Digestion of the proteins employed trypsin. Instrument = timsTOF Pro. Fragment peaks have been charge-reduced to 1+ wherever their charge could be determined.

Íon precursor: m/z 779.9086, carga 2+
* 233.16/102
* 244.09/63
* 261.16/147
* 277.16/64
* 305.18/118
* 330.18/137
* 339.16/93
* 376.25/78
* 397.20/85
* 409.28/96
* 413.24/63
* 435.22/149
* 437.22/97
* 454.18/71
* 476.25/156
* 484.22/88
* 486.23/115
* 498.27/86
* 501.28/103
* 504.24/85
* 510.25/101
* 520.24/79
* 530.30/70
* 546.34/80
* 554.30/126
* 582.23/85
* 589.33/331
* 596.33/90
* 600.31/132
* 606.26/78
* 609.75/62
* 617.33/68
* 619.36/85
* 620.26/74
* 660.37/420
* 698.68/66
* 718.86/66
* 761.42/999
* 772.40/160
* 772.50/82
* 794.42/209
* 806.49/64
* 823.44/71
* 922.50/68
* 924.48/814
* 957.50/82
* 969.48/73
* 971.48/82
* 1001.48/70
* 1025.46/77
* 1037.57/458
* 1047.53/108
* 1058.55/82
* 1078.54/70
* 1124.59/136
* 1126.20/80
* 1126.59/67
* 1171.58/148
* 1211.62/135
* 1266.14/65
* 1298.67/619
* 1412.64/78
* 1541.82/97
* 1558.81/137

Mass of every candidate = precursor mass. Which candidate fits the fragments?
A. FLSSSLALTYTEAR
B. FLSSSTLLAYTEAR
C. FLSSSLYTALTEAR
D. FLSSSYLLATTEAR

Choose C, FLSSSLYTALTEAR.

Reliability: 99%
Peak labels: 761.42 = y_7 | 924.48 = y_8 | 1298.67 = y_12 | 1037.57 = y_9 | 660.37 = y_6 | 589.33 = y_5 | 476.25 = y_4 | 435.22 = b_4 | 261.16 = b_2 | 1558.81 = precursor | 330.18 = b_3-H2O | 1124.59 = y_10 | 1211.62 = y_11 | 233.16 = a_2 | 504.24 = b_5-H2O | 617.33 = b_6-H2O | 277.16 = internal-LY